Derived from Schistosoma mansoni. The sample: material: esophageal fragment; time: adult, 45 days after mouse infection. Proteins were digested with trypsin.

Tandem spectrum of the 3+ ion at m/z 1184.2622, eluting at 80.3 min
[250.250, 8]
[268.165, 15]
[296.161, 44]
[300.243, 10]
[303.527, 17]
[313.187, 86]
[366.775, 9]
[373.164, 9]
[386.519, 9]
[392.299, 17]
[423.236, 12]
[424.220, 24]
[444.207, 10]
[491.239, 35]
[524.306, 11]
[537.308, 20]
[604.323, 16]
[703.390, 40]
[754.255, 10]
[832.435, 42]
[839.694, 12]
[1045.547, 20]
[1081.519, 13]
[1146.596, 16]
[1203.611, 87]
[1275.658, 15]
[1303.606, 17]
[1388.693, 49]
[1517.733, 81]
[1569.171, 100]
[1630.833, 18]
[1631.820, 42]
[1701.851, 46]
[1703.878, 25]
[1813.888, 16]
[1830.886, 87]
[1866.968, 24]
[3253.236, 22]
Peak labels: 491.239 y4, 604.323 y5, 703.390 y6, 832.435 y7, 1045.547 y9, 1146.596 y10, 1203.611 y11, 1388.693 y13, 1517.733 y14, 1630.833 y15, 1701.851 y16, 1830.886 y17, 313.187 b3, 1813.888 y17-NH3, 296.161 b3-NH3, 423.236 b4-H2O, 424.220 b4-NH3, 537.308 b5-NH3, 1703.878 b16-NH3, 444.207 internal-NTID
Peptide: QLAQIDGTLNTIDSHIEALENAGTNVEVLNAMR
Estimated probability: 90%
Mods: none
Intensity explained: 68%
Protein match: Snf7-related (G4VK88)
Taxon: Schistosoma mansoni
Neutral mass: 3549.765 Da
Stretches of unproven order: Q1-A3, Q4-I16, N21-A22, N25-V26, N30-R33